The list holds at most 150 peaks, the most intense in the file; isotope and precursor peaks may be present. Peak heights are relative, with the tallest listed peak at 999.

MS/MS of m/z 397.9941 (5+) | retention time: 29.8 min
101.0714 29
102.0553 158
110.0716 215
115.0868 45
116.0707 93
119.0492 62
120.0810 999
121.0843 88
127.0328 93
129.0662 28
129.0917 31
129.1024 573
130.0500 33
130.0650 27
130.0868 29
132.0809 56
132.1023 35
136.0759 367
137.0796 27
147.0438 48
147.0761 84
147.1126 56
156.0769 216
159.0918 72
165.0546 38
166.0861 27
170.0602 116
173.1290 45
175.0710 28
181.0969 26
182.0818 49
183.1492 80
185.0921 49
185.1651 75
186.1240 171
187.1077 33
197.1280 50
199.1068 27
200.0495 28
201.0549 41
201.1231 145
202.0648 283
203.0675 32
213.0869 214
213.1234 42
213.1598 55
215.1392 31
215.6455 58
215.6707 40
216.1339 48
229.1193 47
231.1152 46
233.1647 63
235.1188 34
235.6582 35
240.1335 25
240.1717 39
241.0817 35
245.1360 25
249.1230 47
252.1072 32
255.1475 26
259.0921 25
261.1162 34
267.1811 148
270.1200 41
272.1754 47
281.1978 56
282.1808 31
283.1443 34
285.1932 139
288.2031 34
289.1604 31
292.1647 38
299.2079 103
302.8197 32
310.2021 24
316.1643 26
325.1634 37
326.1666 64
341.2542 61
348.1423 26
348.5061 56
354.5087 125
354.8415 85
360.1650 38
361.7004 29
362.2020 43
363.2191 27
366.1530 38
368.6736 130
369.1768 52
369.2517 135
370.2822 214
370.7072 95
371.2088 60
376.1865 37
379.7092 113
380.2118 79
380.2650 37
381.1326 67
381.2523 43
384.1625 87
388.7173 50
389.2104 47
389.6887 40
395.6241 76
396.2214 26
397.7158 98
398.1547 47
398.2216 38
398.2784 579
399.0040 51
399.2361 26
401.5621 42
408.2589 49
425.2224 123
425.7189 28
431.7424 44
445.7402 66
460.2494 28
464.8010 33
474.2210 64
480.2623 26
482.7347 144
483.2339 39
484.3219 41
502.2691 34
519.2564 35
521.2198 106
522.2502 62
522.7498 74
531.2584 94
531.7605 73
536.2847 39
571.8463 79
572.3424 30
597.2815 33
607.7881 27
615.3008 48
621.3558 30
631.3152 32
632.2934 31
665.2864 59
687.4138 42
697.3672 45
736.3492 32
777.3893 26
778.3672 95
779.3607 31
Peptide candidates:
- YKVEEEFPDLSKHNNH [99%]
PTMs: none; Theoretical neutral mass: 1984.9279 Da; From protein: creatine kinase (C7ASM1); Measured neutral mass: 1984.934 Da; Stretches of unproven order: Y1-K2, V3-E5, S11-K12
Explained peaks: immonium E at 102.06; immonium H at 110.07; immonium F at 120.08; immonium F isotope at 121.08; immonium Y at 136.08; immonium Y isotope at 137.08; y1 at 156.08; y2-H2O at 252.11; y4++ at 261.12; y2 at 270.12; b2 at 292.16; b5-H2O++ at 316.16; b5++ at 325.16; y9+++ at 354.51; y9+++ isotope at 354.84; y6-NH3++ at 360.17; y3-H2O at 366.15; y6++ at 368.67; y6++ isotope at 369.18; y3 at 384.16; b6++ at 389.69; y7++ at 425.22; y8-NH3++ at 474.22; y8++ at 482.73; y8++ isotope at 483.23; b4-H2O at 502.27; y4 at 521.22; y9-H2O++ at 522.25; y9-NH3++ at 522.75; y9++ at 531.26; y9++ isotope at 531.76; b5-H2O at 631.32; b5-NH3 at 632.29; y6 at 736.35; b6 at 778.37

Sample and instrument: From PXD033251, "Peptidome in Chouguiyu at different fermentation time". In terms of species, the sample is from Siniperca chuatsi. Conditions of this sample: material: fermented fish (Chouguiyu); treatment: spontaneous fermentation; time: 8 days fermentation; extract: peptide extract (0.01 M HCl, ethanol deproteinised). No protease digestion was performed before the peptides were measured. The spectra come from Q Exactive HF, and fragmentation was by HCD.